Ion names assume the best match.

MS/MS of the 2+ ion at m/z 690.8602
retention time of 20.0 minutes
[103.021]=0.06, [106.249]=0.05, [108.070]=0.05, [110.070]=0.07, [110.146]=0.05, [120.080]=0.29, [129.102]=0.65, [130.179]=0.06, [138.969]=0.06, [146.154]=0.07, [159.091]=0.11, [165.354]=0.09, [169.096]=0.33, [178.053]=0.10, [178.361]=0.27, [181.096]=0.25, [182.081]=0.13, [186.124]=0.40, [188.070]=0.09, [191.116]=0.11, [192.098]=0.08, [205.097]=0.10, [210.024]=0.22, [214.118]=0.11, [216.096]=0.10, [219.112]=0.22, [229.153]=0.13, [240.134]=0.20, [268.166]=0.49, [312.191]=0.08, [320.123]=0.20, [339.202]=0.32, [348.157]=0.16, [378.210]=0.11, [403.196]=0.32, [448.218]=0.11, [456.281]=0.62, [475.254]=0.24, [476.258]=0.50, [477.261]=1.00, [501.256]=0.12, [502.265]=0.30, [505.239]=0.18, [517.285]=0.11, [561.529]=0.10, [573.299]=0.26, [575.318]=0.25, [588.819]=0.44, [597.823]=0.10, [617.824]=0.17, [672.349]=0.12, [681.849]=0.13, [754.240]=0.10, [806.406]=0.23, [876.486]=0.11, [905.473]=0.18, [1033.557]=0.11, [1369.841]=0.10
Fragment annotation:
205.10,y(1)
320.12,y(2)
448.22,y(3)
505.24,y(4)
806.41,y(7)
905.47,y(8)
1033.56,y(9)
517.29,y(9)²⁺
219.11,b(2)
348.16,b(3)
476.26,b(4)
575.32,b(5)
876.49,b(8)
588.82,b(11)²⁺
573.30,y(10)-NH3²⁺
191.12,a(2)
681.85,prec-H2O²⁺
120.08,F immonium
159.09,W immonium
Top candidate: FAEKVTSLGKDW
Match confidence: 0.99
Molecular formula: C64H97N15O19
Calculated mass: 1379.7085 Da
Matched intensity: 32%
Bond coverage: 8 of 11
Measured neutral mass: 1379.706 Da

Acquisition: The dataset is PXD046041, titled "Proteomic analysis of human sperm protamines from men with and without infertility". The analysed material came from Homo sapiens. Recorded for this sample: material: sperm; extract: acid-extracted protamines, gel bands of protamine 1 and 2. Proteins were proteolysed with chymotrypsin. Run on Orbitrap Fusion Lumos.